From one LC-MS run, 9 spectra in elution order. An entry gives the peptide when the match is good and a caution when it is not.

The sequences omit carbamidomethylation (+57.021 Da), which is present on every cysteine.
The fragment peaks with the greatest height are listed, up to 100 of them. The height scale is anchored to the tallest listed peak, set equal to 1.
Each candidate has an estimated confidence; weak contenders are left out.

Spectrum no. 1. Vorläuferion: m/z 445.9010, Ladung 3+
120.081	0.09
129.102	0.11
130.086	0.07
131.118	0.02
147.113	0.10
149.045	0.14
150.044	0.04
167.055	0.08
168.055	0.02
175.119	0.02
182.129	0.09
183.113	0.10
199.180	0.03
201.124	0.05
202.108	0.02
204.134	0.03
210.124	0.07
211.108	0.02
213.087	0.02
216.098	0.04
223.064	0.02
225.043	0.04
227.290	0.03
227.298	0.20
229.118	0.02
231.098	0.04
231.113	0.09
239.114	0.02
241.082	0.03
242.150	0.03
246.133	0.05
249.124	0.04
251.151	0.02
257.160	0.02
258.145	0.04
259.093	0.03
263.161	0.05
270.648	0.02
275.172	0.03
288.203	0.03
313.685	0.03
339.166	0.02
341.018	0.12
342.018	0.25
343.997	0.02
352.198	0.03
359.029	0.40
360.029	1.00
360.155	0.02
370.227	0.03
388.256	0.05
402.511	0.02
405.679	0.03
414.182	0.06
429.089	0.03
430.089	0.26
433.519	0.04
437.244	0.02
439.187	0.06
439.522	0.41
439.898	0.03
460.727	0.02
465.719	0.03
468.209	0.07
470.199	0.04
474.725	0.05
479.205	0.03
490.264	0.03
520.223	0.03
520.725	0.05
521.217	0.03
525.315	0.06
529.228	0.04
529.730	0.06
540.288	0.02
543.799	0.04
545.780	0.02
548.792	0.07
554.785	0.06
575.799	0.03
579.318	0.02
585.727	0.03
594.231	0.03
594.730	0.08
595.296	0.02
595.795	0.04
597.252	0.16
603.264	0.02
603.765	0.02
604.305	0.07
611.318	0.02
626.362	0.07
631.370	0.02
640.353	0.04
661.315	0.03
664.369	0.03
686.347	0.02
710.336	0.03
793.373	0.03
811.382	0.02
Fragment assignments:
147.113	y1+
275.172	y2+
388.256	y3+
525.315	y4+
263.161	y4++
626.362	y5+
313.685	y5++
370.227	y6++
490.264	y8++
554.785	y9++
597.252	b5+
710.336	b6+
811.382	b7+
474.725	b8++
595.296	b10++
129.102	y1-H2O+
130.086	y1-NH3+
257.160	y2-H2O+
258.145	y2-NH3+
545.780	y9-H2O++
210.124	b2-H2O+
211.108	b2-NH3+
339.166	b3-H2O+
468.209	b4-H2O+
793.373	b7-H2O+
465.719	b8-H2O++
439.898	parent-H2O+++
Proposed sequence: QVEEE[Dehydrated]LTHLQK
Posterior probability: 50%
Close rivals: QVEE[Dehydrated]ELTHLQK 35%
The site of the modification is ambiguous.
Neutral mass: 1334.681 Da

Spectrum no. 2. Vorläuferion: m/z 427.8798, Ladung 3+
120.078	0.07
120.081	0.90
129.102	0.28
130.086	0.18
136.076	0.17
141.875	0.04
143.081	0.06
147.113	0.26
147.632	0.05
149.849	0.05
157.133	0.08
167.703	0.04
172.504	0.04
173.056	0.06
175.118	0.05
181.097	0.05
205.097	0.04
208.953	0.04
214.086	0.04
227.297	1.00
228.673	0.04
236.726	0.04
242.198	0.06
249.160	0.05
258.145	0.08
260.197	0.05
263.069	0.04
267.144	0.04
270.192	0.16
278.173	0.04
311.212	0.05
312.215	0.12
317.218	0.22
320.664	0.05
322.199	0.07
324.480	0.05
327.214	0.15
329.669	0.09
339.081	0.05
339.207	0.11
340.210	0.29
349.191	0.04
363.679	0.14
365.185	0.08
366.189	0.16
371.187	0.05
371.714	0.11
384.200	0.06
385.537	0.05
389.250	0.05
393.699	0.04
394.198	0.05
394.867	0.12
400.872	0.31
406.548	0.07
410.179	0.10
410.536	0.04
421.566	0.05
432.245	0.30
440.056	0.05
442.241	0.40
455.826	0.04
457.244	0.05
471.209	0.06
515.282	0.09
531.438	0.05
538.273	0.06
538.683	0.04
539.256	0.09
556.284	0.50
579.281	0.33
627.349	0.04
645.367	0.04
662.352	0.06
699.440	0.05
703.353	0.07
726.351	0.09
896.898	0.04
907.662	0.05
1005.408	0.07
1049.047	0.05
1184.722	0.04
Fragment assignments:
147.113	y1+
260.197	y2+
317.218	y3+
432.245	y4+
579.281	y5+
726.351	y6+
363.679	y6++
270.192	b2+
327.214	b3+
442.241	b4+
556.284	b5+
703.353	b6+
129.102	y1-H2O+
130.086	y1-NH3+
515.282	y5-CH4SO+
662.352	y6-CH4SO+
538.273	b5-H2O+
539.256	b5-NH3+
1005.408	b9-NH3+
242.198	a2+
406.548	parent-CH4SO+++
173.056	internal GN[Deamidated]
263.069	internal M[Oxidation]D
120.081	F immonium
Proposed sequence: RIGN[Deamidated]NFM[Oxidation]DGLK
Posterior probability: 95%
Formula: C54H88N16O18S
Calculated monoisotopic mass: 1280.6183 Da
Explained intensity: 49%
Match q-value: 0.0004
Neutral mass: 1280.618 Da

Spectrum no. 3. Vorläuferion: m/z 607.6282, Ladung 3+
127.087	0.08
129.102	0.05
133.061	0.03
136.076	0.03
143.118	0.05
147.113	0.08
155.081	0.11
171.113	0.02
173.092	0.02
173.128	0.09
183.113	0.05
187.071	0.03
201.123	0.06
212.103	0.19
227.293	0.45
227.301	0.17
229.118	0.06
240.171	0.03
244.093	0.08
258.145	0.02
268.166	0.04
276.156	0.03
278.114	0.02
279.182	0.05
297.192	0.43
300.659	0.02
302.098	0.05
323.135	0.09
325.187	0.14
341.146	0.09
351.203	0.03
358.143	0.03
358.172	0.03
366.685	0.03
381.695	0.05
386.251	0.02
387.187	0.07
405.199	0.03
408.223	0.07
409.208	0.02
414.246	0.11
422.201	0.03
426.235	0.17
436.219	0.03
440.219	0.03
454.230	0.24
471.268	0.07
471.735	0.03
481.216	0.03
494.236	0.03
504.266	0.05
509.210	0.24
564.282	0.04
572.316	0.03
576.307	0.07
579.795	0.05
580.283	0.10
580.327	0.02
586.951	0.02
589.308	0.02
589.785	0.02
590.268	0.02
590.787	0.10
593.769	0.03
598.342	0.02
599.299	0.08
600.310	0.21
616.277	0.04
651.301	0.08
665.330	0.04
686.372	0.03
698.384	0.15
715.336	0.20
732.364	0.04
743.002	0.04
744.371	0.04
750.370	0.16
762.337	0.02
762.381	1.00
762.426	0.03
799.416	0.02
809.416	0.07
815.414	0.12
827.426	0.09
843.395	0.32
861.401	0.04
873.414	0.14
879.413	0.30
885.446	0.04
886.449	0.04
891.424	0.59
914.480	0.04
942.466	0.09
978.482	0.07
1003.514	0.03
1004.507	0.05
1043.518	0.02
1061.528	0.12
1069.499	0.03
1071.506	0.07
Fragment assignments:
147.113	y1+
276.156	y2+
405.199	y3+
504.266	y4+
651.301	y5+
750.370	y6+
879.413	y7+
978.482	y8+
414.246	b4+
471.268	b5+
600.310	b6+
300.659	b6++
715.336	b7+
358.172	b7++
843.395	b8+
422.201	b8++
942.466	b9+
471.735	b9++
1071.506	b10+
129.102	y1-H2O+
258.145	y2-H2O+
387.187	y3-H2O+
686.372	y6-CH4SO+
732.364	y6-H2O+
366.685	y6-H2O++
815.414	y7-CH4SO+
861.401	y7-H2O+
914.480	y8-CH4SO+
386.251	a4+
572.316	a6+
1043.518	a10+
302.098	internal GEN[Deamidated]
Proposed sequence: RGSIGEN[Deamidated]QVEVM[Oxidation]VEEK
Posterior probability: 99%
Formula: C74H125N21O30S
Calculated monoisotopic mass: 1819.8622 Da
Explained intensity: 28%
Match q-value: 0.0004
Neutral mass: 1819.863 Da

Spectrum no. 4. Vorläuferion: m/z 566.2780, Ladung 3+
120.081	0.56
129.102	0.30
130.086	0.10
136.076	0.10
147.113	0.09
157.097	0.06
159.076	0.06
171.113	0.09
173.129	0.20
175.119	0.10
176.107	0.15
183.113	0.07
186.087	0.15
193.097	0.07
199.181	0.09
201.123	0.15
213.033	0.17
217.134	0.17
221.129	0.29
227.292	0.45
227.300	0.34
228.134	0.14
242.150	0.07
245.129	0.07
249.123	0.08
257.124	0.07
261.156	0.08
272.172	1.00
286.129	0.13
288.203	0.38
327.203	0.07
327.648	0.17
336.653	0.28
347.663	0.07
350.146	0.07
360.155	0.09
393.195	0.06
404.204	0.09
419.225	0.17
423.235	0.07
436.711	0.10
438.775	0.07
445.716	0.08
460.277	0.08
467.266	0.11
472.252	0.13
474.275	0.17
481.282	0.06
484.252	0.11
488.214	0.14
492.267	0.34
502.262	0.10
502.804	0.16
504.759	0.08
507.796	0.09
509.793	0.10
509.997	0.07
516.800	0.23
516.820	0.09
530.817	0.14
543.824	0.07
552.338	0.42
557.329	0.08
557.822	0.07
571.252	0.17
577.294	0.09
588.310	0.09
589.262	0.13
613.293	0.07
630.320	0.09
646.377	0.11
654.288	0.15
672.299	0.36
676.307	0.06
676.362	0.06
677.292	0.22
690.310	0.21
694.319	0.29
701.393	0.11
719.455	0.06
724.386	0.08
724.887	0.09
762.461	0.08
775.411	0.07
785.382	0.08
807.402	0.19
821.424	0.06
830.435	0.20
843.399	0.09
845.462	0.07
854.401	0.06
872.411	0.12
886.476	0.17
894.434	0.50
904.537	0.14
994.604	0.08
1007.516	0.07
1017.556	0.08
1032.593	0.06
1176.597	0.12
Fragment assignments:
147.113	y1+
261.156	y2+
419.225	y4+
694.319	y6+
347.663	y6++
807.402	y7+
404.204	y7++
894.434	y8+
1007.516	y9+
245.129	b2+
360.155	b3+
488.214	b4+
589.262	b5+
690.310	b6+
129.102	y1-H2O+
130.086	y1-NH3+
502.262	y5-CH4SO+
630.320	y6-CH4SO+
676.307	y6-H2O+
677.292	y6-NH3+
830.435	y8-CH4SO+
571.252	b5-H2O+
672.299	b6-H2O+
785.382	b7-H2O+
872.411	b8-H2O+
217.134	a2+
120.081	F immonium
Proposed sequence: PFDQTTISLQM[Oxidation]GTNK
Posterior probability: 99%
Formula: C72H117N19O26S
Calculated monoisotopic mass: 1695.8138 Da
Explained intensity: 32%
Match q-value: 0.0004
Neutral mass: 1695.812 Da

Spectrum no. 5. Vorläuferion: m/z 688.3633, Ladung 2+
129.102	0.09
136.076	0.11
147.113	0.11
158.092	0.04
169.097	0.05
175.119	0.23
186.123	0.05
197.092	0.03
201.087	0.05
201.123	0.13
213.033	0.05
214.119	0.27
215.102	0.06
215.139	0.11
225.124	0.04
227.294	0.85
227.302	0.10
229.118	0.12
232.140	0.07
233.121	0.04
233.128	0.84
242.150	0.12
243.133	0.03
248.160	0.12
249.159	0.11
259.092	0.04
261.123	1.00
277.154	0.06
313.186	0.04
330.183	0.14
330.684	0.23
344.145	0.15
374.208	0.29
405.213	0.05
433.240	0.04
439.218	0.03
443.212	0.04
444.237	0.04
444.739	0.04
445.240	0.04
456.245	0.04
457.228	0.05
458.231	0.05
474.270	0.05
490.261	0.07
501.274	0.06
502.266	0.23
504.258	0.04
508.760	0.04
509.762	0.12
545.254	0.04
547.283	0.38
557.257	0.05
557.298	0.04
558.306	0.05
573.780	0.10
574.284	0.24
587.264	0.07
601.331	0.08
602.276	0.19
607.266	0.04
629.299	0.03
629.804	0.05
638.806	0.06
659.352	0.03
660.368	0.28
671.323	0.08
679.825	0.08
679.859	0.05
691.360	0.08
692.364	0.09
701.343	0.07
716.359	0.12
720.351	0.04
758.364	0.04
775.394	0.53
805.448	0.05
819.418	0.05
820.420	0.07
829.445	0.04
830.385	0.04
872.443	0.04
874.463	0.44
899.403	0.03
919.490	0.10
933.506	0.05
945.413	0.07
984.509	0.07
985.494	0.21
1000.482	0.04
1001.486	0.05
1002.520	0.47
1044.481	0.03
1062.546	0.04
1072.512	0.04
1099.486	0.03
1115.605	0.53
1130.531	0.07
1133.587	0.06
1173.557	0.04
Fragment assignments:
147.113	y1+
248.160	y2+
433.240	y4+
490.261	y5+
547.283	y6+
660.368	y7+
330.684	y7++
775.394	y8+
874.463	y9+
1002.520	y10+
1115.605	y11+
558.306	y11++
261.123	b2+
374.208	b3+
502.266	b4+
601.331	b5+
716.359	b6+
829.445	b7+
129.102	y1-H2O+
758.364	y8-NH3+
984.509	y10-H2O+
985.494	y10-NH3+
233.128	a2+
474.270	a4+
201.123	internal DI-CO
215.102	internal VD
229.118	internal DI
242.150	internal IQ
249.159	internal YI-CO
277.154	internal YI
405.213	internal YIQ
456.245	internal IQVD
136.076	Y immonium
Proposed sequence: PYIQVDIGGGQTK
Posterior probability: 99%
Formula: C61H98N16O20
Calculated monoisotopic mass: 1374.7143 Da
Explained intensity: 57%
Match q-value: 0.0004
Neutral mass: 1374.712 Da

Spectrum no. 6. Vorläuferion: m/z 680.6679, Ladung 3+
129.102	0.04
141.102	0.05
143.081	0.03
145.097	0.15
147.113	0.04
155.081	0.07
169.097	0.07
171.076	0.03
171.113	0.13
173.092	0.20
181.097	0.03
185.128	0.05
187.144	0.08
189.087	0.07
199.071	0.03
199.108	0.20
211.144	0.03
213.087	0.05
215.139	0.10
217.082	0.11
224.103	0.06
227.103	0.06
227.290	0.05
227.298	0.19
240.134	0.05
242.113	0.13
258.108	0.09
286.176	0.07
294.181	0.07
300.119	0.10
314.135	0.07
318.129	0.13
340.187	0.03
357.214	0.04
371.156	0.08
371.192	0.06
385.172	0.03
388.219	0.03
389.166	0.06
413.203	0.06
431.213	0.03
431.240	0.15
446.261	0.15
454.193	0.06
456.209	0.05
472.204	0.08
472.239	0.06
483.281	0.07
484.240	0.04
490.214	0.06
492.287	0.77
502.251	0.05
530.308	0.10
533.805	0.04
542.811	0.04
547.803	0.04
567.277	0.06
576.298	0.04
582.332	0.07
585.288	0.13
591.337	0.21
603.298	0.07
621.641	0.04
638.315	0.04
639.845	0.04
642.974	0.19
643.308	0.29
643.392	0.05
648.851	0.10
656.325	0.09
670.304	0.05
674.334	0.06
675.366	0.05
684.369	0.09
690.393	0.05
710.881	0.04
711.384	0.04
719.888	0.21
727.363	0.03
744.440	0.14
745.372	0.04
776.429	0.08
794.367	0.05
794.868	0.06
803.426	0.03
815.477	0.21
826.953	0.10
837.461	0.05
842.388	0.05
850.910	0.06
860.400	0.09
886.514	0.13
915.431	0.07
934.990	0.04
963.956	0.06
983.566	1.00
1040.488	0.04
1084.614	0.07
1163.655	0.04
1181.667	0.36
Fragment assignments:
147.113	y1+
388.219	y4+
576.298	y6+
675.366	y7+
803.426	y8+
794.367	y15++
850.910	y16++
915.431	y17++
963.956	y18++
642.974	y18+++
211.144	b2+
340.187	b3+
129.102	y1-H2O+
371.192	y4-NH3+
643.308	y18+++ isotope
794.868	y15++ isotope
Proposed sequence: IPEISIQDM[Oxidation]TAQVTSPSGK and a sodium ion in place of a proton (+21.982 Da), position not fixed by the fragments
Posterior probability: 40%
Neutral mass: 2038.982 Da

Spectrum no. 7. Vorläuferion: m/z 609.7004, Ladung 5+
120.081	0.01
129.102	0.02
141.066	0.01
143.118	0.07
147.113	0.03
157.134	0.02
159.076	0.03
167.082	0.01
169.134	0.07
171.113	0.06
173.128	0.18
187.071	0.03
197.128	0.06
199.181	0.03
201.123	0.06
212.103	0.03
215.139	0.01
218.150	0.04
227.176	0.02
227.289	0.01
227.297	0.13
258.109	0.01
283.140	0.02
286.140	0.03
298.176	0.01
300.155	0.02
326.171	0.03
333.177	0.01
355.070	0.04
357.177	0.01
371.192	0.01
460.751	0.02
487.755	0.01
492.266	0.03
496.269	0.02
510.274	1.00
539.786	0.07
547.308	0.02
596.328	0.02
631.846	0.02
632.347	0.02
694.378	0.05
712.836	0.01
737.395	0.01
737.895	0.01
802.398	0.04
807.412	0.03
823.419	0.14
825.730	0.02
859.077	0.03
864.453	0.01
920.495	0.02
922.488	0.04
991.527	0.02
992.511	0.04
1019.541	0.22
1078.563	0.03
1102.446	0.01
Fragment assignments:
147.113	y1+
201.123	b2+
807.412	b8+
920.495	b9+
1078.563	b11+
129.102	y1-H2O+
173.128	a2+
120.081	F immonium
Proposed sequence: TVSLPPPDLGTGTDGPAGSDTSPFRSGTPMK with an M+1 precursor
Posterior probability: 55%
Neutral mass: 3043.466 Da (M+1 peak)

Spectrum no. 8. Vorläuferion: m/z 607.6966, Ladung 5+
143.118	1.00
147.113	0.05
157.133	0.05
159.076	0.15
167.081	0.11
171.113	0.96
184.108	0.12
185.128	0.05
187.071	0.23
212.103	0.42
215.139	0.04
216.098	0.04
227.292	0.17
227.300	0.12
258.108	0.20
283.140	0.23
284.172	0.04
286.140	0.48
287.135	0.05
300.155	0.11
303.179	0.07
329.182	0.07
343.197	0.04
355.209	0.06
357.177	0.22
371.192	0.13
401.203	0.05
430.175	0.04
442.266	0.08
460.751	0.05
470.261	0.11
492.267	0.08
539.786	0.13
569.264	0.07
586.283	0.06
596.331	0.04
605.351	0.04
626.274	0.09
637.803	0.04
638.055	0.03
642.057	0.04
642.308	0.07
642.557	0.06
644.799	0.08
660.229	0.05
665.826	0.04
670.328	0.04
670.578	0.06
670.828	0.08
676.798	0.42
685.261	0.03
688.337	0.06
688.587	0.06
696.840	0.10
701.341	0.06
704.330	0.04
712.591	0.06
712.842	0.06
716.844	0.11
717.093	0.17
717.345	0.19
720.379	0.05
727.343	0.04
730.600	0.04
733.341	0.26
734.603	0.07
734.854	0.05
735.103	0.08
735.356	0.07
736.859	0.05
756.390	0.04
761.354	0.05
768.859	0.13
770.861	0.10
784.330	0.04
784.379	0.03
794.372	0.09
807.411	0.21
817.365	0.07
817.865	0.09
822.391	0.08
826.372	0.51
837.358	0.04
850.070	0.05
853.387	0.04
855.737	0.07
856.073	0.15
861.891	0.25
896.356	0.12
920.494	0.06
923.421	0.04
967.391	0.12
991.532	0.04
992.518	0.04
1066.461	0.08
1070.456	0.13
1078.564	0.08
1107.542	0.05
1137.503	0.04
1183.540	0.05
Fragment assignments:
147.113	y1+
284.172	y2+
355.209	y3+
492.267	y4+
605.351	y5+
303.179	y5++
720.379	y6+
807.411	y7+
920.494	y8+
460.751	y8++
991.532	y9+
1078.564	y10+
539.786	y10++
596.331	y11++
727.343	y20+++
855.737	y24+++
171.113	b2+
286.140	b3+
357.177	b4+
470.261	b5+
756.390	b8+
143.118	a2+
329.182	a4+
442.266	a5+
258.108	internal ADA
283.140	internal PNA
287.135	internal TNA
300.155	internal DAL
343.197	internal ALSA
371.192	internal ADAL
401.203	internal DALT
856.073	y24+++ isotope
Proposed sequence: VADALTNAVAHVDDMPNALSALSDLHAHK plus a potassium ion in place of a proton (+37.956 Da), site not determined
Posterior probability: 90%
Neutral mass: 3033.447 Da

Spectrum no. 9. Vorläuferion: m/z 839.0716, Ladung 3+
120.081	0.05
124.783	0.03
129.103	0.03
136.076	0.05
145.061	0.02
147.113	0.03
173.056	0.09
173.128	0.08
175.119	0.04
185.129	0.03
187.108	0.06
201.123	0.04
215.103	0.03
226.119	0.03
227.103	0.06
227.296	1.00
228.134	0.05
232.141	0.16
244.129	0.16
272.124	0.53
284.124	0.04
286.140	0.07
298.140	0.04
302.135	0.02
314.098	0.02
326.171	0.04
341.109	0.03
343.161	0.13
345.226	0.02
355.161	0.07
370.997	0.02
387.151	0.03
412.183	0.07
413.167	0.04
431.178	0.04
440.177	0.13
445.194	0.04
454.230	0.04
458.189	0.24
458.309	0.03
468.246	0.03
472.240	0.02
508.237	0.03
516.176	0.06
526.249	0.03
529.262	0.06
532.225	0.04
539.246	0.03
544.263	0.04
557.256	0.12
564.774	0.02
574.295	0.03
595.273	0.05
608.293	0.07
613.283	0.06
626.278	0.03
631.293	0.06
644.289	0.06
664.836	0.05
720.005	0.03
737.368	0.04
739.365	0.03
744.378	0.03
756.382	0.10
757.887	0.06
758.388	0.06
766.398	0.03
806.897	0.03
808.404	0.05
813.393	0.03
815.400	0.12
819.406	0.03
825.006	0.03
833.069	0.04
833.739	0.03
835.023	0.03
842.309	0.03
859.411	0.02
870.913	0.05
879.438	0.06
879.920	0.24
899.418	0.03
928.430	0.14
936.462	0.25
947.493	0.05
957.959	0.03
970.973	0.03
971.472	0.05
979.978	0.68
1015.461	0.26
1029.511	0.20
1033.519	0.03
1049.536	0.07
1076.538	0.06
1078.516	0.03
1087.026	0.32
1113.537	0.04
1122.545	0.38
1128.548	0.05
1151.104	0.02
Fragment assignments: -
Proposed sequence: no reliable match
Neutral mass: 2514.193 Da

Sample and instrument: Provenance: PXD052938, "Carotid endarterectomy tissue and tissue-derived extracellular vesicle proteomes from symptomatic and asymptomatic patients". Species: Homo sapiens. Proteins were cut into peptides with trypsin. Acquisition: HCD on Orbitrap Exploris 480.